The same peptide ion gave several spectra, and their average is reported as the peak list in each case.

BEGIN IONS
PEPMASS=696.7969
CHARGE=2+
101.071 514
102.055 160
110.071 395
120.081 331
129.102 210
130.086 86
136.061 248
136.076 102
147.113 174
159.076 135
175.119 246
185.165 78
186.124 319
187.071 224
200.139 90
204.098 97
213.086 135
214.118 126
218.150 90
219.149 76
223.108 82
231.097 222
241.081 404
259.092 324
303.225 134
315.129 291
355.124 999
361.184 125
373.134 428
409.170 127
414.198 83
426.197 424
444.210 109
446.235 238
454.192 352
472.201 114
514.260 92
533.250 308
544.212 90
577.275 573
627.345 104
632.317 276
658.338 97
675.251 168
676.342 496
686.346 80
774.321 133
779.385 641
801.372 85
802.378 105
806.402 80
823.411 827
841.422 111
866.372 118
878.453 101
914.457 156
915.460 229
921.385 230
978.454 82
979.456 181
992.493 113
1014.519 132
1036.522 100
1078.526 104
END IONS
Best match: EENVFVMTTS(+79.97)R (45%); or EENVFVMT(+79.97)TSR (40%); or EENVFVMTT(+79.97)SR (10%)
Protein match: Homoserine O-succinyltransferase (metAS, P07623)
Protein positions: 17-27
Interpreted peaks (first sequence): 102.055 (a1) | 120.081 (Imm-F) | 175.119 (y1) | 186.124 (internal NV-CO) | 214.118 (internal NV) | 231.097 (a2) | 241.081 (b2-H2O) | 259.092 (b2) | 355.124 (b3-H2O) | 361.184 (internal NVF) | 373.134 (b3) | 444.210 (a4) | 446.235 (y4-H3PO4) | 454.192 (b4-H2O) | 472.201 (b4) | 544.212 (y4) | 577.275 (y5-H3PO4) | 675.251 (y5) | 676.342 (y6-H3PO4) | 774.321 (y6) | 823.411 (y7-H3PO4) | 921.385 (y7) | 1036.522 (y9-H3PO4)

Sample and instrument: Sample source (organism): Escherichia coli. Fragmentation by HCD.